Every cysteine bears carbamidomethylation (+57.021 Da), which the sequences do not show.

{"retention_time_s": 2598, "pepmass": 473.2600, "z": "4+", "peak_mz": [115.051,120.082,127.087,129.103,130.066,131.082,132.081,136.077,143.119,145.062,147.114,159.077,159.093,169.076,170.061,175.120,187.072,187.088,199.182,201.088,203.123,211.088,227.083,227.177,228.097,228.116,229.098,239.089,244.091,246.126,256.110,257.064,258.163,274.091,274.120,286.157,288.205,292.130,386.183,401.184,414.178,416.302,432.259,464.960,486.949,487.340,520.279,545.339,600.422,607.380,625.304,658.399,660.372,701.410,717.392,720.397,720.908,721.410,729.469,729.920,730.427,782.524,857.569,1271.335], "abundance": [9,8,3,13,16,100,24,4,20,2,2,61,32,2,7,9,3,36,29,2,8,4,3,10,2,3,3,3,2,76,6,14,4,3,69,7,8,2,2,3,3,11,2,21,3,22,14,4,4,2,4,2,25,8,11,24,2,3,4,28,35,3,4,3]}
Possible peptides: {"SASWGSTDQLKEIAKLR": "99%"}
Monoisotopic mass: 1889.0007 Da | Precursor mass error: +5.4 ppm | Cleavages seen: 11 of 16 | Protein's organism: Homo sapiens | Measured neutral mass: 1889.011 Da | Order taken from the database: S1-A2, S3-W4, S6-T7, D8-L10
Peak labels: 131.08 is a2, 159.08 is b2, 730.43 is y13²⁺ isotope, 159.09 is imm. W, 729.92 is y13²⁺, 487.34 is y4, 416.30 is y3, 175.12 is y1, 701.41 is y12²⁺, 288.21 is y2, 729.47 is y6, 857.57 is y7, 600.42 is y5, 721.41 is y13-NH3²⁺, 486.95 is y13³⁺, 414.18 is b4-H2O, 720.91 is y13-H2O²⁺, 228.10 is b3-H2O, 607.38 is y10²⁺

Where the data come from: Biological source: Homo sapiens. The peptides result from digestion with trypsin. Fragmentation was done with HCD.